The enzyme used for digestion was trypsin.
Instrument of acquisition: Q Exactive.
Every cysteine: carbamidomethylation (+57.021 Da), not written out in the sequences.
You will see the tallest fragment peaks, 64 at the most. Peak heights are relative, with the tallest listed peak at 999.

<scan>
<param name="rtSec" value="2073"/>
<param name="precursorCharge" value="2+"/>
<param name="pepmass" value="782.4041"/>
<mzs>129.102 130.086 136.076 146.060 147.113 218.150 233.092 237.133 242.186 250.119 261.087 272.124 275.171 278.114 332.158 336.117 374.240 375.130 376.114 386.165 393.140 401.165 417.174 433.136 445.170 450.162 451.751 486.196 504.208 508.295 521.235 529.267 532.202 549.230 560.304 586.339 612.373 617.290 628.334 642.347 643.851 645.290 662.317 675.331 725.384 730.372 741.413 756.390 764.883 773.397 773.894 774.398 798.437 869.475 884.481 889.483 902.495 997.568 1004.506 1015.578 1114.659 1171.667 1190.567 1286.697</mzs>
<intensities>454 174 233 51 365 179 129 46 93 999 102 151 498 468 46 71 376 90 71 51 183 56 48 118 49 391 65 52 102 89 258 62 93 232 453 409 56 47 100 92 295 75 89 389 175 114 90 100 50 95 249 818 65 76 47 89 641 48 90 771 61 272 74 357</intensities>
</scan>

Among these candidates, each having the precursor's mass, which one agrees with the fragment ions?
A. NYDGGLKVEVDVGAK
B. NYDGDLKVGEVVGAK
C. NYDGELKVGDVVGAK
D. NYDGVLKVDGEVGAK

NYDGVLKVDGEVGAK, labeled D. Looking at matched b and y ions, we get 14 for A, 14 for B, 14 for C and 24 for D.

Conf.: high, 99%
What each peak is:
147.113 → y_1
218.150 → y_2
275.171 → y_3
374.240 → y_4
560.304 → y_6
675.331 → y_7
774.398 → y_8
902.495 → y_9
451.751 → y_9^2
1015.578 → y_10
508.295 → y_10^2
1171.667 → y_12
586.339 → y_12^2
1286.697 → y_13
643.851 → y_13^2
725.384 → y_14^2
278.114 → b_2
393.140 → b_3
450.162 → b_4
549.230 → b_5
662.317 → b_6
889.483 → b_8
1004.506 → b_9
1190.567 → b_11
129.102 → y_1-18
130.086 → y_1-17
756.390 → y_8-18
884.481 → y_9-18
997.568 → y_10-18
261.087 → b_2-17
375.130 → b_3-18
376.114 → b_3-17
433.136 → b_4-17
532.202 → b_5-17
645.290 → b_6-17
250.119 → a_2
521.235 → a_5
773.397 → precursor-18^2
773.894 → precursor-17^2
242.186 → internal LK
272.124 → internal DGV
336.117 → internal YDG
401.165 → internal VDGE
136.076 → imm Y